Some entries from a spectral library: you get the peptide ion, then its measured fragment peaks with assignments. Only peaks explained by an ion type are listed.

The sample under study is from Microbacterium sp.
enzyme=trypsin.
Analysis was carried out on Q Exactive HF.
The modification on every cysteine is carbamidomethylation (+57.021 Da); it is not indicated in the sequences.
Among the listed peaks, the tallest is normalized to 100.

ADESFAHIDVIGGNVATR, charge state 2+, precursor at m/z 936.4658
175.119 43 y1
187.072 12 b2
191.118 23 int. FA-28
219.112 22 int. FA
385.137 13 b4-18
674.353 48 y7
758.306 20 b7
787.445 44 y8
871.392 23 b8
886.516 21 y9
1001.539 100 y10
1085.489 19 b10
1114.620 71 y11
1251.680 55 y12
1322.696 19 y13
Confidence: 99%

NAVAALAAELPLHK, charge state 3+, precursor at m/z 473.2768
110.071 20 imm H
143.082 14 int. AA
143.118 21 int. AV-28
147.113 15 y1
157.134 22 int. AL-28
158.093 100 a2
171.113 20 int. AV
185.128 20 int. AL
186.087 53 b2
242.150 43 int. AVA
256.166 20 int. AAL
284.172 42 y2
285.155 14 b3
494.309 56 y4
607.397 19 y5
807.473 20 y7
878.512 35 y8
Confidence: 99%